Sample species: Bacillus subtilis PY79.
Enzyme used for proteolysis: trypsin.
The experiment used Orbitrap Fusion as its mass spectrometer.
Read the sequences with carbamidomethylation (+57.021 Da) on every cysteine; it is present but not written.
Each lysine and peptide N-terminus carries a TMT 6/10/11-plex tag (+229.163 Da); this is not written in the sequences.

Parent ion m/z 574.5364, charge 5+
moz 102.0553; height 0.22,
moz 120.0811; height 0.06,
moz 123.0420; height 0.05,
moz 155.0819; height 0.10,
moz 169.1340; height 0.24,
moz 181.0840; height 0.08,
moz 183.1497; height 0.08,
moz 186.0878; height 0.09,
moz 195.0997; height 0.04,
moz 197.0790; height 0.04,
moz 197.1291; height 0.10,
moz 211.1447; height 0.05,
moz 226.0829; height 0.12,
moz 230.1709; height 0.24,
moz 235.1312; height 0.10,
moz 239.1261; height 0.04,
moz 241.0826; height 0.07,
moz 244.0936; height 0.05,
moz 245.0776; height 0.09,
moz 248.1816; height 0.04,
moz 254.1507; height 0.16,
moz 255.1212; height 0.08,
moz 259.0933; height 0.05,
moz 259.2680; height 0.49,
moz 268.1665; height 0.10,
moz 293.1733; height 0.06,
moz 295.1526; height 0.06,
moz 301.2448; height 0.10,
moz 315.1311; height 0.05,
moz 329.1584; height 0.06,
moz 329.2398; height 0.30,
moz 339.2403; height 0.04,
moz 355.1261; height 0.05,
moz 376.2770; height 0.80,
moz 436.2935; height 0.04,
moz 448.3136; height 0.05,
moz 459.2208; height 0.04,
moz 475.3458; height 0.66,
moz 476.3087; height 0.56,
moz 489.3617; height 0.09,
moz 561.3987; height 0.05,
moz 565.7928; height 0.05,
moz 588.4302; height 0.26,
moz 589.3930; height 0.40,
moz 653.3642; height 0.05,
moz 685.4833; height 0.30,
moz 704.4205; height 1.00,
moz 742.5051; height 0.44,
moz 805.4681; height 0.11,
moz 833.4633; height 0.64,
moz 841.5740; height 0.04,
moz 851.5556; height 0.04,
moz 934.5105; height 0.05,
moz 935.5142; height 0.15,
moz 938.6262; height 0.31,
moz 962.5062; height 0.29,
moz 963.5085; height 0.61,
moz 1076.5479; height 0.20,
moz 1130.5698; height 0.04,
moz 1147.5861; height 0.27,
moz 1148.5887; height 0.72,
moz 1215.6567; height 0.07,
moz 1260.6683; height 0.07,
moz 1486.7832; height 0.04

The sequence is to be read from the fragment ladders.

Precursor at m/z 574.5364 and 5+, hence neutral mass 2867.646 Da.

Reading from the C-terminal end, the y series starts at water plus a proton (19.018):
y1 376.2770: +357.2592 = K(+229.16)
y2 475.3458: +99.0688 = V
y3 588.4302: +113.0844 = L/I
y4 685.4833: +97.0531 = P
y5 742.5051: +57.0218 = G
y6 841.5740: +99.0689 = V
y7 938.6262: +97.0522 = P
Taking the last y ion from MH+ leaves 1930.03 = residues not identified by this step

b-ion series, N-terminus onward, starting at 1.007 (a proton):
b1 329.2398: +328.2325 = V with the terminal +229.16
b2 476.3087: +147.0689 = F
b3 589.3930: +113.0843 = L/I
b4 704.4205: +115.0275 = D
b5 833.4633: +129.0428 = E
b6 962.5062: +129.0429 = E
b7 1076.5479: +114.0417 = N
b8 1147.5861: +71.0382 = A
b9 1260.6683: +113.0822 = L/I

b 1260.6683 plus y 938.6262 differs from the neutral mass plus two protons by 670.37 = residues not identified by this step

Putting the steps together: VFLDEENAL[670.37]PVGPLVK. This is not a full sequence. Each L may be isoleucine.

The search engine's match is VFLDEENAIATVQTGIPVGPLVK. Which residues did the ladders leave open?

Gap 670.37 -> ATVQTGI (670.365)
The peptide's calculated mass is 2867.641 Da.

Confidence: confident
Peak labels:
376.2770 y1
475.3458 y2
588.4302 y3
685.4833 y4
742.5051 y5
841.5740 y6
938.6262 y7
329.2398 b1
476.3087 b2
589.3930 b3
704.4205 b4
833.4633 b5
962.5062 b6
1076.5479 b7
1147.5861 b8
1260.6683 b9
1130.5698 b8-17
301.2448 a1
448.3136 a2
561.3987 a3
805.4681 a5
934.5105 a6
155.0819 internal GP
169.1340 internal PV-28
183.1497 internal IP-28
186.0878 internal NA
197.1291 internal PV
211.1447 internal IP
226.0829 internal EN-18
241.0826 internal EE-18
244.0936 internal EN
245.0776 internal DE
254.1507 internal PVG
259.0933 internal EE
268.1665 internal GIP
315.1311 internal ENA
102.0553 immonium E
120.0811 immonium F
230.1709 tag ion